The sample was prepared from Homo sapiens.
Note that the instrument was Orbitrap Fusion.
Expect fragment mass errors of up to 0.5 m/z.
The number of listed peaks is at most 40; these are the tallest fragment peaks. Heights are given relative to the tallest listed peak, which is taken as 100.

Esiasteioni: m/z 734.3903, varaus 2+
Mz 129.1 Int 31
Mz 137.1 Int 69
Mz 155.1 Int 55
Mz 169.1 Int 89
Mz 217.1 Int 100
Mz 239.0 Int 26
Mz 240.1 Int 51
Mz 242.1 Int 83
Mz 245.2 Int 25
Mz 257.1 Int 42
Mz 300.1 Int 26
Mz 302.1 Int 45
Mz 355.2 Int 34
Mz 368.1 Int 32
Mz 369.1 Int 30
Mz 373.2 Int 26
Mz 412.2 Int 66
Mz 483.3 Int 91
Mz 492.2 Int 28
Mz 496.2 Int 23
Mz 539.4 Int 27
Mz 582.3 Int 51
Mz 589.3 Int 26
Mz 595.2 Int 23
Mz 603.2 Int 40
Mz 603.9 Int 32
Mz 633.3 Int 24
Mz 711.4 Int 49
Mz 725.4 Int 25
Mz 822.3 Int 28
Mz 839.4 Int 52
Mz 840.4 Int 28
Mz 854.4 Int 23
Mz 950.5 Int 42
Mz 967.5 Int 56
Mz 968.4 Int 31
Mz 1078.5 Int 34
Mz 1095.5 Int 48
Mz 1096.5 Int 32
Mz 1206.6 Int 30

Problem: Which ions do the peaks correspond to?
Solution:
* 137.1 = y1-H2O
* 155.1 = y1
* 217.1 = a2
* 242.1 = y2
* 245.2 = b2
* 355.2 = y3
* 373.2 = b3
* 412.2 = y4
* 483.3 = y5
* 539.4 = y10-H2O²⁺
* 582.3 = y6
* 711.4 = y7
* 725.4 = p-H2O²⁺
* 822.3 = y8-NH3
* 839.4 = y8
* 840.4 = y8 iso1
* 967.5 = y9
* 968.4 = y9 iso1
* 1095.5 = y10
* 1096.5 = y10 iso1
* 1206.6 = y11-NH3

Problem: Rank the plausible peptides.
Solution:
- LMQQQQEVAGLSK[+8.0142] | very high, 99%